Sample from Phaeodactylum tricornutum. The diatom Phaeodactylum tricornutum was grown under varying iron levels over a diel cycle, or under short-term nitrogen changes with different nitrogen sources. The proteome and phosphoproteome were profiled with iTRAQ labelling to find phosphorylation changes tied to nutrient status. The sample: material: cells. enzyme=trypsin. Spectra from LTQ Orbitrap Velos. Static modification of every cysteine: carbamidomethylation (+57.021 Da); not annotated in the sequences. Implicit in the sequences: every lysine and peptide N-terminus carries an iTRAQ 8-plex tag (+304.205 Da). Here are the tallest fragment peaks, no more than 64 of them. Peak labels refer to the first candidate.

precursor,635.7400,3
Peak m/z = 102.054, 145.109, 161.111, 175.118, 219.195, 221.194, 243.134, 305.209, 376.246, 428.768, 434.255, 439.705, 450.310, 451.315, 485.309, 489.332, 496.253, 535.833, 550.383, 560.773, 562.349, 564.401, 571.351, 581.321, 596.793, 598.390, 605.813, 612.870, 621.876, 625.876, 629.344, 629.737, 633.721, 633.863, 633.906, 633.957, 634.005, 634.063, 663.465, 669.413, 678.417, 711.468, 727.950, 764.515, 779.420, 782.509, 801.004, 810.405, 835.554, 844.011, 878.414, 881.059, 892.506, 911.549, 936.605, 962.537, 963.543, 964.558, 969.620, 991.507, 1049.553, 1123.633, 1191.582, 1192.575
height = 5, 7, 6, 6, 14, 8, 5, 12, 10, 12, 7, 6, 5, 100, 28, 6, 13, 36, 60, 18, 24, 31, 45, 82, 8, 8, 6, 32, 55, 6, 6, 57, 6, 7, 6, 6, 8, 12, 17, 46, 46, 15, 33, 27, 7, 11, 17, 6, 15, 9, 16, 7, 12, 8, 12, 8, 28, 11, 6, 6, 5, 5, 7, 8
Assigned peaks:
* 451.32 = y1
* 550.38 = y2
* 663.47 = y3
* 764.52 = y4
* 835.55 = y5
* 936.61 = y6
* 428.77 = b5++
* 969.62 = b6
* 485.31 = b6++
* 535.83 = b7++
* 571.35 = b8++
* 621.88 = b9++
* 678.42 = b10++
* 727.95 = b11++
* 562.35 = b8-H2O++
* 612.87 = b9-H2O++
* 669.41 = b10-H2O++
* 629.74 = parent-H2O+++
* 305.21 = whole tag
Best hit: RGLPQLTATLVK
Confidence in the match: 0.99
Modified residues: only the fixed ones; Molecular formula: C72[13C]14H153N23[15N]2O22; Calculated monoisotopic mass: 1904.2032 Da; Intensity explained: 57%; Cleavages seen: 7 of 11; Observed mass: 1904.198 Da; Residues the ladder does not order: R1-Q5